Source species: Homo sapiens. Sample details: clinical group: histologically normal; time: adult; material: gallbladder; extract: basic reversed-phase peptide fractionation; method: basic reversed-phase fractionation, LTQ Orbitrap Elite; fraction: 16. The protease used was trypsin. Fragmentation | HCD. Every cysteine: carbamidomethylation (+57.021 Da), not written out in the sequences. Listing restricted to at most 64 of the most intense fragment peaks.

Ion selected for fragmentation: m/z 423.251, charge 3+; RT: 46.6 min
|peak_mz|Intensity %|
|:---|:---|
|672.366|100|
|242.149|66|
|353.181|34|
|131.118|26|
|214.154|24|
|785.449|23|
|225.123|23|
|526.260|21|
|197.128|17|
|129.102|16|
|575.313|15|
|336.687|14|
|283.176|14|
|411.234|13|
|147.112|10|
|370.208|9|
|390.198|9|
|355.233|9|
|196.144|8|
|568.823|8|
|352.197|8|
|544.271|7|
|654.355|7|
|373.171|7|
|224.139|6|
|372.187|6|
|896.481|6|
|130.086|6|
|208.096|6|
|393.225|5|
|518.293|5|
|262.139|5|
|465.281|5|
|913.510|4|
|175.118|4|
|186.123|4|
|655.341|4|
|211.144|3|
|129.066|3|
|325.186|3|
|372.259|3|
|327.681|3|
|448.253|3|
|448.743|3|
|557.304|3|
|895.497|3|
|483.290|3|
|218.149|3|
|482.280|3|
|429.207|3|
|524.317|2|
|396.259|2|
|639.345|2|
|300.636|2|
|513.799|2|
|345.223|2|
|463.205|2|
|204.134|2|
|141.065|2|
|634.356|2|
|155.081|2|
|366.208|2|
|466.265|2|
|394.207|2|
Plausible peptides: {"IQLQLPGKQDK": 0.99}
Observed mass: 1266.731 Da
Peak annotations: 129.102 = y1-H2O+ | 130.086 = y1-NH3+ | 147.112 = y1+ | 155.081 = internal PG | 186.123 = internal GK | 211.144 = internal LP | 214.154 = a2+ | 224.139 = b2-H2O+ | 225.123 = b2-NH3+ | 242.149 = b2+ | 262.139 = y2+ | 283.176 = internal PGK | 327.681 = y6-H2O++ | 336.687 = y6++ | 355.233 = b3+ | 370.208 = internal QLQ | 372.187 = y3-H2O+ | 373.171 = y3-NH3+ | 390.198 = y3+ | 393.225 = y7++ | 396.259 = internal LPGK | 411.234 = internal PGKQ | 429.207 = internal GKQD | 448.253 = y8-H2O++ | 448.743 = y8-NH3++ | 465.281 = b4-H2O+ | 466.265 = b4-NH3+ | 483.290 = b4+ | 513.799 = y9++ | 518.293 = y4+ | 526.260 = internal PGKQD | 557.304 = y5-H2O+ | 568.823 = y10-H2O++ | 575.313 = y5+ | 654.355 = y6-H2O+ | 655.341 = y6-NH3+ | 672.366 = y6+ | 785.449 = y7+ | 895.497 = y8-H2O+ | 896.481 = y8-NH3+ | 913.510 = y8+